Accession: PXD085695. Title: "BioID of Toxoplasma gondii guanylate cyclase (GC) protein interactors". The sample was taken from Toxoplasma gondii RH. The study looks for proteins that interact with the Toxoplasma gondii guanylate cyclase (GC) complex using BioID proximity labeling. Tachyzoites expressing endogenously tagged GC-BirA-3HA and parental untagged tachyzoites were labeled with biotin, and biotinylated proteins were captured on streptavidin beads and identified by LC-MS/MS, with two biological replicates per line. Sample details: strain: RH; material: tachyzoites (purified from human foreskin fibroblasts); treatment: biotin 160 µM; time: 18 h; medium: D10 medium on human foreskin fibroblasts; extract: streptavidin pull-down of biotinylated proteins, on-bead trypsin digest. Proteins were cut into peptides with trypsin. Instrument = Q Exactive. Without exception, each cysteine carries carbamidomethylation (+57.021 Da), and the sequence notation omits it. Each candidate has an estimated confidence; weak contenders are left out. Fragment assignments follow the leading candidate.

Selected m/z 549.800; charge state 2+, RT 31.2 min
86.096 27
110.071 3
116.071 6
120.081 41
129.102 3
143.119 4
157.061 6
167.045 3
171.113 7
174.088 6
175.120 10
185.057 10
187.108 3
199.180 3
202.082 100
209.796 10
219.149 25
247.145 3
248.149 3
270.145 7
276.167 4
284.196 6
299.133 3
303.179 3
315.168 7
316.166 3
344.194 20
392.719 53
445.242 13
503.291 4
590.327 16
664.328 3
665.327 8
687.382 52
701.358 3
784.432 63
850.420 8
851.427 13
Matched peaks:
y(1) +R: 175.120
y(3) +AG: 303.179
y(5) +SI: 503.291
y(6) +S: 590.327
y(7) +P: 687.382
y(7)²⁺: 344.194
y(8) +P: 784.432
y(8)²⁺: 392.719
b(2) +SN: 202.082
b(3) +L: 315.168
b(2)-NH3: 185.057
b(7)-H2O: 665.327
a(2): 174.088
imm(L/I): 86.096
Top hit: SNLPPSSIAGR, 0.99
Mods: none
Calculated mass: 1097.5829 Da
Share of listed intensity explained: 67%
Bonds covered: 7 of 10
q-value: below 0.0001
Protein match: 60s ribosomal protein L33-A, putative (BN1205_002620, B9PR43)
Observed mass: 1097.585 Da